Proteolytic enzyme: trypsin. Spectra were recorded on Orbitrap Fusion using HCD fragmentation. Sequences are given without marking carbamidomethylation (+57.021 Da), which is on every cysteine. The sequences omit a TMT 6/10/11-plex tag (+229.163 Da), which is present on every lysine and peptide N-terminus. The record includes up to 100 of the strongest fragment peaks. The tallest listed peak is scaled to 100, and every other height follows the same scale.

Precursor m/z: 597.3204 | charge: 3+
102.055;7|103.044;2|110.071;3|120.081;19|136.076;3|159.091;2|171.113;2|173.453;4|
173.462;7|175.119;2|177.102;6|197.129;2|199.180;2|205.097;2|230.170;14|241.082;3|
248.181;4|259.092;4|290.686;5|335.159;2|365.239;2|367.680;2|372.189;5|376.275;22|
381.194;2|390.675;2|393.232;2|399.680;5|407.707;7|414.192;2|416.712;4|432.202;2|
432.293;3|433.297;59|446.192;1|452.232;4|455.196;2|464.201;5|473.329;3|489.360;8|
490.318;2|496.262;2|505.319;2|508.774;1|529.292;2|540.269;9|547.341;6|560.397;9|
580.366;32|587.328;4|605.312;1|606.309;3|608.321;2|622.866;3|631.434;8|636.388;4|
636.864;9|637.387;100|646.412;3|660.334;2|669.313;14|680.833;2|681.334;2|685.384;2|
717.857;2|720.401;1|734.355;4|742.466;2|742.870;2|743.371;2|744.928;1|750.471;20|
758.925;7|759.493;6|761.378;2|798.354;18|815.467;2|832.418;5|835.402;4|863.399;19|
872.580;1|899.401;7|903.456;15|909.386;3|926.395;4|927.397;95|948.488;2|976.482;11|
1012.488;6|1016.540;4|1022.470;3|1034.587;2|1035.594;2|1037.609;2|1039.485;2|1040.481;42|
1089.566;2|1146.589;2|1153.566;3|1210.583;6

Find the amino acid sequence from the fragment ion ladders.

In neutral form, the 3+ precursor at m/z 597.3204 has a mass of 1788.939 Da.

Here is the y series, read from the C-terminus and starting from water plus a proton (19.018):
y1 376.275: +357.257 = K(+229.16)
y2 433.297: +57.022 = G
y3 580.366: +147.069 = F
y4 637.387: +57.021 = G
y5 750.471: +113.084 = L/I
Between the last y ion and the whole peptide (MH+): 1039.48 = a gap that this step does not resolve

b series, reading in from the N-terminus, initial value a proton (1.007):
b1 393.232: +392.225 = Y with the terminal +229.16
b2 540.269: +147.037 = M(+15.99)
b3 669.313: +129.044 = E
b4 798.354: +129.041 = E
b5 927.397: +129.043 = E
b6 1040.481: +113.084 = L/I
b7 1153.566: +113.085 = L/I
b8 1210.583: +57.017 = G
Remaining mass between the last b ion and MH+ - H2O: 561.35 = a gap that this step does not resolve

Record: peptide YM(+15.99)EEEILGFGK, matched; mass 1788.937 Da, calculated. Caveat: nothing in these steps tells L from I.

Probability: 99%
Peak annotations:
| m/z | ion |
|---|---|
| 102.06 | immonium E |
| 120.08 | immonium F |
| 136.08 | immonium Y |
| 171.11 | int LG |
| 177.10 | int GF-28 |
| 205.10 | int GF |
| 230.17 | intact tag |
| 241.08 | int EE-18 |
| 259.09 | int EE |
| 290.69 | y3^2+ |
| 365.24 | a1 |
| 376.28 | y1 |
| 393.23 | b1 |
| 433.30 | y2 |
| 540.27 | b2 |
| 580.37 | y3 |
| 605.31 | b3-64 |
| 637.39 | y4 |
| 669.31 | b3 |
| 734.36 | b4-64 |
| 750.47 | y5 |
| 798.35 | b4 |
| 863.40 | b5-64 |
| 899.40 | a5 |
| 909.39 | b5-18 |
| 927.40 | b5 |
| 976.48 | b6-64 |
| 1012.49 | a6 |
| 1022.47 | b6-18 |
| 1040.48 | b6 |
| 1089.57 | b7-64 |
| 1146.59 | b8-64 |
| 1153.57 | b7 |
| 1210.58 | b8 |
Looks chimeric with: VKEDENVPFLLVGNK [z=4] - y2 490.32, y3 547.34, y4 646.41, y5 759.49, y6 872.58